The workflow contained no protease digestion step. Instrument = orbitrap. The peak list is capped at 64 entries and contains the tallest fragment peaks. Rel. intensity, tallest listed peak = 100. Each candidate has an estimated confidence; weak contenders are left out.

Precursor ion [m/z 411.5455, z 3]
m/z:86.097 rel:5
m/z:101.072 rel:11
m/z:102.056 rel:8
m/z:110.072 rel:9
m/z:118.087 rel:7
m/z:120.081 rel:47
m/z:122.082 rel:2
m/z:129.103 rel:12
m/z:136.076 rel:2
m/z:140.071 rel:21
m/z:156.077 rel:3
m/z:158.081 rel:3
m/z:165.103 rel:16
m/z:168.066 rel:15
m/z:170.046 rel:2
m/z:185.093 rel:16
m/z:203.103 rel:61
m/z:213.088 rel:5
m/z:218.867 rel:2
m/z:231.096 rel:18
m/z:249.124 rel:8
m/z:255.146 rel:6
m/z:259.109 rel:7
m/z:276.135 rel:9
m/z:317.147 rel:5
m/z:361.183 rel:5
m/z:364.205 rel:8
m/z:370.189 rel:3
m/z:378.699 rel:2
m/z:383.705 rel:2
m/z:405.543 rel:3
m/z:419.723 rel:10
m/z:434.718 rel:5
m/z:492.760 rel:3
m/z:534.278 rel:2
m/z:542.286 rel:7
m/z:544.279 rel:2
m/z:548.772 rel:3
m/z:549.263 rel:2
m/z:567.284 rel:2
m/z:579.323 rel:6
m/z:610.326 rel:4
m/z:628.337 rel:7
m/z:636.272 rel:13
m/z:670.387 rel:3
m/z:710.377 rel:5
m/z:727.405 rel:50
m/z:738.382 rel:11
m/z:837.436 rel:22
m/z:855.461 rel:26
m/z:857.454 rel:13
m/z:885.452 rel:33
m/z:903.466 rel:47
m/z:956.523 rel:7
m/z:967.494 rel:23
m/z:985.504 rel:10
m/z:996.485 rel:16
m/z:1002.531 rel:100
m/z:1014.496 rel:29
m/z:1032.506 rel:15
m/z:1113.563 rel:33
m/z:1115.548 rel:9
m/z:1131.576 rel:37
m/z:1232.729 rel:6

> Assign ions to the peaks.
118.087 y1 +V, 255.146 y2 +H, 542.286 y4 +RM, 670.387 y5 +K, 727.405 y6 +G, 364.205 y6^2, 855.461 y7 +Q, 1002.531 y8 +F, 1131.576 y9 +E, 231.096 b2 +TE, 1115.548 b9, 710.377 y6-NH3, 419.723 y7-NH3^2, 985.504 y8-NH3, 1113.563 y9-H2O, 213.088 b2-H2O, 549.263 b9-H2O^2, 203.103 a2, 405.543 p-H2O^3, 276.135 int. FQ, 101.072 imm Q, 102.056 imm E, 110.072 imm H, 120.081 imm F

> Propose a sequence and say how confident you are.
TEFQGKRMHV (prob. 99%)

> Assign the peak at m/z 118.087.
m/z 118.087, ion y1, the last residue (V), charge 1+.

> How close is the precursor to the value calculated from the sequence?
The m/z should be 411.5450 in theory, so the error is +1.2 ppm.

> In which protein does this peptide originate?
RNA-binding protein 4B (RBM4B, Q9BQ04), residues 134 to 143; the same sequence is also encoded elsewhere (other genes: 1).

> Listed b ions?
b2 and b9.